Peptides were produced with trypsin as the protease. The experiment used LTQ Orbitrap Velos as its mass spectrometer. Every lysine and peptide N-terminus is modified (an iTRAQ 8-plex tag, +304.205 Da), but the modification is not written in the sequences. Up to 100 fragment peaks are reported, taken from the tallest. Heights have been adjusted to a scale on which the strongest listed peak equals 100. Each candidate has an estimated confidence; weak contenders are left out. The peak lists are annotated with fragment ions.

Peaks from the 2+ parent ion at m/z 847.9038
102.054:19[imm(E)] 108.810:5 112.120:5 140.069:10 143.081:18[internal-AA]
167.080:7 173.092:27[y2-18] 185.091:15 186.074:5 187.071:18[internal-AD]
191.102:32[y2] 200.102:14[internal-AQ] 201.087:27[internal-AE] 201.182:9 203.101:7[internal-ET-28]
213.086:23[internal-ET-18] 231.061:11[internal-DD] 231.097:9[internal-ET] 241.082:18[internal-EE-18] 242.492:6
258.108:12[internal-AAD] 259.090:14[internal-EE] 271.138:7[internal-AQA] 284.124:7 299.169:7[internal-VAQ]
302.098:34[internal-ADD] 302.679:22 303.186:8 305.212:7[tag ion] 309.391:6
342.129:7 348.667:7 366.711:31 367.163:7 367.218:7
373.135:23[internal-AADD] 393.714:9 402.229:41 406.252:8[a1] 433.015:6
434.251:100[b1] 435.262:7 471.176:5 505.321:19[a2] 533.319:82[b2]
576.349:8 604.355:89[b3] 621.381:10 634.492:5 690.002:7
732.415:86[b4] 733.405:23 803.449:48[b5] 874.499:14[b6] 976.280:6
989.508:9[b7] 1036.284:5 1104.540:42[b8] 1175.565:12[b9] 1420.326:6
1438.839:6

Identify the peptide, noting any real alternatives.
EVAQAADDAAEETA
Confidence: 0.99

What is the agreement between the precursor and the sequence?
From the calculated m/z, 847.9047, an error of -1.1 ppm follows.